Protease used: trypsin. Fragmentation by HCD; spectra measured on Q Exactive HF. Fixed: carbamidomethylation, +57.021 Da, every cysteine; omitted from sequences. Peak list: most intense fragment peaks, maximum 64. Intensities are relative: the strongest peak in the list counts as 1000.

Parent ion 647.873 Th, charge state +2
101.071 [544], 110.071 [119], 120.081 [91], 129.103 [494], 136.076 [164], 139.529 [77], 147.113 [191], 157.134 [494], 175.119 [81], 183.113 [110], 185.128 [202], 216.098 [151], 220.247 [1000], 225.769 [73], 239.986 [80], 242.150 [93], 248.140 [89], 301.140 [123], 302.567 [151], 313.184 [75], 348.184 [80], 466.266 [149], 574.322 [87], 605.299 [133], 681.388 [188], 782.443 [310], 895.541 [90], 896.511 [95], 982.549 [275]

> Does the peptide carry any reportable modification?
No, none.

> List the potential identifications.
ALQSLTSKGYVK, 99%

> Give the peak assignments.
101.071 imm. Q; 157.134 a2; 129.103 y1-H2O; 782.443 y7; 982.549 y9; 185.128 b2; 147.113 y1; 681.388 y6; 136.076 imm. Y; 466.266 y4; 895.541 y8; 313.184 b3

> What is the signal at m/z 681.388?
m/z 681.388 is due to y6, that is, the last 6 residues (SKGYVK), charge 1+.

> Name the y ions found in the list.
y1, y4, y6, y7, y8 and y9.

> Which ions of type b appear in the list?
b2 and b3.

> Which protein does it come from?
Small ribosomal subunit protein eS10A (RPS10A, Q08745), residues 45 to 56 (other genes whose proteins hold it: 1).